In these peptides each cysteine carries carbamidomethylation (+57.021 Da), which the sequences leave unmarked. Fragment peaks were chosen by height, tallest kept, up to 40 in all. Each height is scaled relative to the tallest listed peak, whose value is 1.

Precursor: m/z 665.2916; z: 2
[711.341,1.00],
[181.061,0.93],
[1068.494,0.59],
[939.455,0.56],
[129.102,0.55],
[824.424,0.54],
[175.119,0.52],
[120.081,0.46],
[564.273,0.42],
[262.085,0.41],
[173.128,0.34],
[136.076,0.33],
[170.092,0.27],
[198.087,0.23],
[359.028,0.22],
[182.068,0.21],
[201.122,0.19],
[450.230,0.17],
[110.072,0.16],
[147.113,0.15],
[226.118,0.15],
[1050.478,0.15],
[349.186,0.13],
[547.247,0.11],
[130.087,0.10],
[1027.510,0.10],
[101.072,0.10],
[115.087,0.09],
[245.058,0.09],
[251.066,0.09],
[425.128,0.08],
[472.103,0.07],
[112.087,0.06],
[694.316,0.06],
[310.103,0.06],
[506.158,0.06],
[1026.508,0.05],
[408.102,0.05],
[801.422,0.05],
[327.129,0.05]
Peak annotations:
- 112.09: R-NH3 immonium
- 120.08: F immonium
- 175.12: y(1)
- 198.09: b(2)-CH4SO
- 245.06: b(2)-NH3
- 262.09: b(2)
- 327.13: b(3)-CH4SO
- 349.19: y(3)
- 450.23: y(4)
- 506.16: b(4)
- 547.25: y(5)-NH3
- 564.27: y(5)
- 694.32: y(6)-NH3
- 711.34: y(6)
- 824.42: y(7)
- 939.46: y(8)
- 1050.48: y(9)-H2O
- 1068.49: y(9)
Sequence: NM(+15.99)EDIFNTSSR, probability 99%
Precursor error: +1.5 ppm | Bonds covered: 8 of 10 | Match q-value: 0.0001 | Order not fixed by the main ion series: N1-M2

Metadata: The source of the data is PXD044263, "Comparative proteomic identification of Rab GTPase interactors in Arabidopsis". The origin of the sample is Arabidopsis thaliana. Conditions of this sample: strain: Col-0; material: roots; treatment: naphthyl acetic acid; dose: 5 µM; time: 3 days after treatment (17 days growth); medium: 0.3x Murashige and Skoog, 1% sucrose, liquid; extract: anti-GFP co-immunoprecipitation of crosslinked microsomes. The sample was digested using trypsin. Tandem mass spectra were obtained on Q Exactive.